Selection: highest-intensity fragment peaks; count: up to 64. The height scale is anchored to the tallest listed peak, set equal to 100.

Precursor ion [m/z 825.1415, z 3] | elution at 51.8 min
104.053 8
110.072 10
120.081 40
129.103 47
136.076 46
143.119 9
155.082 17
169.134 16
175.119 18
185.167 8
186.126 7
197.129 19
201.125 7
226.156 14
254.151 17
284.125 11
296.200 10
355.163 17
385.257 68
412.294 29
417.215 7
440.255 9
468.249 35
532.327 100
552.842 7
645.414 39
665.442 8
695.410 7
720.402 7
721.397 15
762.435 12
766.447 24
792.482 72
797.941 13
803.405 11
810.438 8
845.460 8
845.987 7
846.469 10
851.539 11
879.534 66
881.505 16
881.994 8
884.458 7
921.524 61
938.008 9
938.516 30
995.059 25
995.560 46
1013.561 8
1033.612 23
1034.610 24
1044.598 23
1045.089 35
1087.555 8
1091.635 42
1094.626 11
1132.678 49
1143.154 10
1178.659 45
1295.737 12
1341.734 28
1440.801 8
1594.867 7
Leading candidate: KLGIPGEALPGVYSGLEFLFPIR
Assignment confidence: 99%
Also possible: none in contention
Modifications: none | Chemical formula: C119H185N27O30 | Calculated mass: 2472.3781 Da | Precursor mass error: +9.9 ppm | Protein match: Pyridine nucleotide-disulfide oxidoreductase (DVU_1613, Q72BM2) | Protein positions: 126-148 | Observed mass: 2472.403 Da | Order not fixed by the main ion series: K1-I4, P5-E7, P10-G11, P21-I22
Fragment annotation: [(175.12, "y(1)"), (385.26, "y(3)"), (532.33, "y(4)"), (645.41, "y(5)"), (792.48, "y(6)"), (921.52, "y(7)"), (1034.61, "y(8)"), (1091.64, "y(9)"), (1178.66, "y(10)"), (1341.73, "y(11)"), (1440.80, "y(12)"), (1594.87, "y(14)"), (797.94, "y(14) 2+"), (412.29, "b(4)"), (695.41, "b(7)"), (766.45, "b(8)"), (879.53, "b(9)"), (1033.61, "b(11)"), (1132.68, "b(12)"), (1295.74, "b(13)"), (720.40, "b(15) 2+"), (1045.09, "b(20) 2+"), (851.54, "a(9)"), (155.08, "int. PG"), (254.15, "int. PGV"), (284.13, "int. PGE"), (355.16, "int. PGEA"), (417.22, "int. PGVY"), (468.25, "int. PGEAL"), (120.08, "F immonium"), (136.08, "Y immonium")]

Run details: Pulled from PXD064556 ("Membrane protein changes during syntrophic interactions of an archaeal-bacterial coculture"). Species in the dataset: Nitratidesulfovibrio vulgaris str. Hildenborough and Methanococcus maripaludis S2. Conditions of this sample: material: whole cells; medium: CCMA medium, anaerobic, 37 °C; time: stationary phase. The digestion used trypsin. For these measurements the instrument was Orbitrap Exploris 480 and fragmentation was done by HCD.